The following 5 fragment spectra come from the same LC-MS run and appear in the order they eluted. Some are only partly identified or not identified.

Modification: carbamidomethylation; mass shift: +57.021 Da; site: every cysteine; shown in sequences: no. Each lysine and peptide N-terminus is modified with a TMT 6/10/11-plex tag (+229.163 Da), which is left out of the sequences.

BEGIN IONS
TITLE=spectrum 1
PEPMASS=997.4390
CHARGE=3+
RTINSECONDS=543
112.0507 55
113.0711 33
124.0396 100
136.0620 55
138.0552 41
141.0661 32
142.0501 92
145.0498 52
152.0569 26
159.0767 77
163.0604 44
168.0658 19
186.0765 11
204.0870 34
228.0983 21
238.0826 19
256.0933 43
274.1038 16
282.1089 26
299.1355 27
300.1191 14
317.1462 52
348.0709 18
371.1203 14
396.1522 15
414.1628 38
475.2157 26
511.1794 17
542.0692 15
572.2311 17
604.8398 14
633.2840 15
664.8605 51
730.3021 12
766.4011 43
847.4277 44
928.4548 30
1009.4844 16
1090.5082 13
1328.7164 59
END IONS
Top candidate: unidentified

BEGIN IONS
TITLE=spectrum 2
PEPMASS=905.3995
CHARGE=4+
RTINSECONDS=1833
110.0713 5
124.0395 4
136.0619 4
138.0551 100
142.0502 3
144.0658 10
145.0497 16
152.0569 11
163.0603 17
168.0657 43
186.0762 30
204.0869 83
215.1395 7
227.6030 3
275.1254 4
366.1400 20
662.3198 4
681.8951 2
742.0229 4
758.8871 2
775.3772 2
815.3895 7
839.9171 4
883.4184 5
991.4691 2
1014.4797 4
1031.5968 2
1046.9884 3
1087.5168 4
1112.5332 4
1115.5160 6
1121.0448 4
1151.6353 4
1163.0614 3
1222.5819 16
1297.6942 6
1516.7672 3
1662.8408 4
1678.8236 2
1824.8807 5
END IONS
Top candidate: not identified

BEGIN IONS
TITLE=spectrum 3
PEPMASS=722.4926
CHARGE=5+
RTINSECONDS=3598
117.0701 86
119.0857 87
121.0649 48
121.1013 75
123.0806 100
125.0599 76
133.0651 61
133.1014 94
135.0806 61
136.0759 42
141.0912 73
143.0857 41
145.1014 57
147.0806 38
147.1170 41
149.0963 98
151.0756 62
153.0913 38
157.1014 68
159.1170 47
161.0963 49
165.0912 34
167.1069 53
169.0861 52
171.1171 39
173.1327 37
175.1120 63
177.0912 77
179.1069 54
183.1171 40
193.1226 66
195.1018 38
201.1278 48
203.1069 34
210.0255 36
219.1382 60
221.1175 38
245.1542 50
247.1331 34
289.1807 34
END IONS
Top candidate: unknown

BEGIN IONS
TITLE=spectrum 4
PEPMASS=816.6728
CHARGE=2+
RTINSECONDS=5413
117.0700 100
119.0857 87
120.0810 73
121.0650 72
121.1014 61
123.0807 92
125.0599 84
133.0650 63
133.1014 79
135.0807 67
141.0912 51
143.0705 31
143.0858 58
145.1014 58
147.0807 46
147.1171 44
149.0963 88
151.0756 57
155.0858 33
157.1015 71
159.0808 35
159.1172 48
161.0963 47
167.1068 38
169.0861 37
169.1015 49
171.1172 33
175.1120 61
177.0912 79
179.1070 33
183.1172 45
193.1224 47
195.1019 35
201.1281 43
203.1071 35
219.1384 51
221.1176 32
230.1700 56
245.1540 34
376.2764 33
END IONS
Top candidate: unassigned

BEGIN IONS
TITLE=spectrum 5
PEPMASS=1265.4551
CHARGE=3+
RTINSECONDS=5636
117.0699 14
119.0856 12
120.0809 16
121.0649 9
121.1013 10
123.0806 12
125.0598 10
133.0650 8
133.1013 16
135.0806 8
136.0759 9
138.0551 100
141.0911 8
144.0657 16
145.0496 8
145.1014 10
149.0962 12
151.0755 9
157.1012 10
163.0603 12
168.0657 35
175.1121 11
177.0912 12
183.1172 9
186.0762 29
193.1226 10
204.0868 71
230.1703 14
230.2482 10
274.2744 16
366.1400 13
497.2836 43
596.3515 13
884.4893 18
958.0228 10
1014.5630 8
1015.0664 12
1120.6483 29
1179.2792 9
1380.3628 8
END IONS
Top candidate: unidentified

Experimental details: Taxonomy: Mus musculus. The sample: strain: C57BL/6N; material: small intestine; extract: glycopeptide enriched (ZIC-HILIC); sex: 5 male and 5 female mice plus pooled reference in one TMT set. enzyme=trypsin. MS instrument: Orbitrap Exploris 240 | fragmentation: HCD.